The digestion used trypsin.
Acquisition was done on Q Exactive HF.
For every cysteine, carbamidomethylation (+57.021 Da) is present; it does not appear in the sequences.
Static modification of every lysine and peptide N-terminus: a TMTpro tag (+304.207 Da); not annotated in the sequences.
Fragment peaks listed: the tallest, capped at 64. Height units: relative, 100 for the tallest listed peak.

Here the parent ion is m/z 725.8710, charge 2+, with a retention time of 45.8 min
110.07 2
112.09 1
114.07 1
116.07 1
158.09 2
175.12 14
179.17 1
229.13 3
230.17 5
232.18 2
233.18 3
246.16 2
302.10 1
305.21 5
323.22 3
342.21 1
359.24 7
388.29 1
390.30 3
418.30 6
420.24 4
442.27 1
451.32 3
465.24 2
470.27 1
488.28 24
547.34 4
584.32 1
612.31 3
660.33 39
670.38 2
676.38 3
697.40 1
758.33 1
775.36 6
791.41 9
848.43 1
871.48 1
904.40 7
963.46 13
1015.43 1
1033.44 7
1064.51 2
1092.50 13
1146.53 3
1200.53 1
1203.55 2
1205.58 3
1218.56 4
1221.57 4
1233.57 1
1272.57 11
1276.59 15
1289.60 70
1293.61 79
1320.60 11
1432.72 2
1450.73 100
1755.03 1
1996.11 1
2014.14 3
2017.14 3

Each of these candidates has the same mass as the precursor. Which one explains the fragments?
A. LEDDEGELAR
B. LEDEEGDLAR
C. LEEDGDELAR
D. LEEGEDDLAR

Answer C: LEEDGDELAR. Counting the matched b and y ions gives 11 for A, 11 for B, 16 for C and 11 for D.

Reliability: 99%
Fragment ions: 175.12 -> y1, 246.16 -> y2, 359.24 -> y3, 488.28 -> y4, 660.33 -> y6, 775.36 -> y7, 904.40 -> y8, 1033.44 -> y9, 418.30 -> b1, 547.34 -> b2, 676.38 -> b3, 791.41 -> b4, 848.43 -> b5, 963.46 -> b6, 1092.50 -> b7, 1205.58 -> b8, 158.09 -> y1-NH3, 229.13 -> y2-NH3, 342.21 -> y3-NH3, 470.27 -> y4-H2O, 758.33 -> y7-NH3, 1015.43 -> y9-H2O, 390.30 -> a1, 1064.51 -> a7, 1450.73 -> precursor, 302.10 -> int. EDG, 112.09 -> imm. R-NH3, 305.21 -> tag ion